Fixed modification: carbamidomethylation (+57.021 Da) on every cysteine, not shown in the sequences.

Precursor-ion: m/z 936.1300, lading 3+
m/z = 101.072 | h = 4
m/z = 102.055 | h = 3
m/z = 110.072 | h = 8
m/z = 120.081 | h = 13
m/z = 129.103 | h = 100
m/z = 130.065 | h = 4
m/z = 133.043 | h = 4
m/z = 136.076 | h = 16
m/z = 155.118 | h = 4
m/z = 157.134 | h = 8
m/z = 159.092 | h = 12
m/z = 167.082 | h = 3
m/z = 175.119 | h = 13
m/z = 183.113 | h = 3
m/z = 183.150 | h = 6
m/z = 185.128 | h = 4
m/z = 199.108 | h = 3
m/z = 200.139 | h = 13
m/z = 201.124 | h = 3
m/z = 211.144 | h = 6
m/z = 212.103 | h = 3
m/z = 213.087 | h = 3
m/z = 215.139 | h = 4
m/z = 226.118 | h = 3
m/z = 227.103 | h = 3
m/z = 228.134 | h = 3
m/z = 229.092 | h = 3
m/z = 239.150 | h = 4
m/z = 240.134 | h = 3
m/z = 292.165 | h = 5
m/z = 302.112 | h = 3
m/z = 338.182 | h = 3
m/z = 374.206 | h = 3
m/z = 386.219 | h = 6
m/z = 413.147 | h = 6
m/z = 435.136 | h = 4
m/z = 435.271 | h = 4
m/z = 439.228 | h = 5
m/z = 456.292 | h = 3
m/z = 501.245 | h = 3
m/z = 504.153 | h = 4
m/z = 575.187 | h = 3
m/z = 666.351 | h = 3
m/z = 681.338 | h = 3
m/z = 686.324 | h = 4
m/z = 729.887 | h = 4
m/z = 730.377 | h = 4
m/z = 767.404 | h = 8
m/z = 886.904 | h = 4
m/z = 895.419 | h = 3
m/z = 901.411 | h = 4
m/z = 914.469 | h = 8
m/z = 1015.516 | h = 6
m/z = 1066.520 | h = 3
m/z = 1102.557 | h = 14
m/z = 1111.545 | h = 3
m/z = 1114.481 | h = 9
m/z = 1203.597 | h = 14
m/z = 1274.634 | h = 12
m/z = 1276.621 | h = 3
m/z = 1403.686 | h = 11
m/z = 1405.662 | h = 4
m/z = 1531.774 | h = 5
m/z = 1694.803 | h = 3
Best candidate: AKWDTANNPLYKEATSTFTNITYR isolated at M+1
Assignment confidence: 0.90
Close rivals: none close
Formula: C126H189N33O40; Theoretical neutral mass: 2804.3770 Da; Explained intensity: 41%; Measured neutral mass: 2805.368 Da (M+1 peak); Stretches of unproven order: A1-K2, T5-N8, P9-L10, N20-I21
Fragment ions:
m/z = 101.072 | h = 4 | ann = none
m/z = 102.055 | h = 3 | ann = immonium E
m/z = 110.072 | h = 8 | ann = none
m/z = 120.081 | h = 13 | ann = immonium F
m/z = 129.103 | h = 100 | ann = none
m/z = 130.065 | h = 4 | ann = none
m/z = 133.043 | h = 4 | ann = none
m/z = 136.076 | h = 16 | ann = immonium Y
m/z = 155.118 | h = 4 | ann = none
m/z = 157.134 | h = 8 | ann = none
m/z = 159.092 | h = 12 | ann = immonium W
m/z = 167.082 | h = 3 | ann = none
m/z = 175.119 | h = 13 | ann = y1
m/z = 183.113 | h = 3 | ann = b2-NH3
m/z = 183.150 | h = 6 | ann = none
m/z = 185.128 | h = 4 | ann = none
m/z = 199.108 | h = 3 | ann = none
m/z = 200.139 | h = 13 | ann = b2
m/z = 201.124 | h = 3 | ann = none
m/z = 211.144 | h = 6 | ann = none
m/z = 212.103 | h = 3 | ann = none
m/z = 213.087 | h = 3 | ann = none
m/z = 215.139 | h = 4 | ann = none
m/z = 226.118 | h = 3 | ann = none
m/z = 227.103 | h = 3 | ann = none
m/z = 228.134 | h = 3 | ann = none
m/z = 229.092 | h = 3 | ann = none
m/z = 239.150 | h = 4 | ann = none
m/z = 240.134 | h = 3 | ann = none
m/z = 292.165 | h = 5 | ann = none
m/z = 302.112 | h = 3 | ann = none
m/z = 338.182 | h = 3 | ann = y2
m/z = 374.206 | h = 3 | ann = int PLY
m/z = 386.219 | h = 6 | ann = b3
m/z = 413.147 | h = 6 | ann = none
m/z = 435.136 | h = 4 | ann = none
m/z = 435.271 | h = 4 | ann = none
m/z = 439.228 | h = 5 | ann = y3
m/z = 456.292 | h = 3 | ann = none
m/z = 501.245 | h = 3 | ann = b4
m/z = 504.153 | h = 4 | ann = none
m/z = 575.187 | h = 3 | ann = none
m/z = 666.351 | h = 3 | ann = y5
m/z = 681.338 | h = 3 | ann = none
m/z = 686.324 | h = 4 | ann = none
m/z = 729.887 | h = 4 | ann = none
m/z = 730.377 | h = 4 | ann = none
m/z = 767.404 | h = 8 | ann = y6
m/z = 886.904 | h = 4 | ann = none
m/z = 895.419 | h = 3 | ann = none
m/z = 901.411 | h = 4 | ann = b8
m/z = 914.469 | h = 8 | ann = y7
m/z = 1015.516 | h = 6 | ann = y8
m/z = 1066.520 | h = 3 | ann = none
m/z = 1102.557 | h = 14 | ann = y9
m/z = 1111.545 | h = 3 | ann = b10
m/z = 1114.481 | h = 9 | ann = none
m/z = 1203.597 | h = 14 | ann = y10
m/z = 1274.634 | h = 12 | ann = b11
m/z = 1276.621 | h = 3 | ann = none
m/z = 1403.686 | h = 11 | ann = y12
m/z = 1405.662 | h = 4 | ann = none
m/z = 1531.774 | h = 5 | ann = b13
m/z = 1694.803 | h = 3 | ann = none

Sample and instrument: In terms of species, the sample is from Homo sapiens. Conditions of this sample: material: peripheral blood mononuclear cells; treatment: inflammatory stimulation; extract: cytoplasmic protein fraction; method: Q Exactive, shotgun LC-MS/MS. The proteins had been digested by trypsin. Spectra were acquired by HCD fragmentation.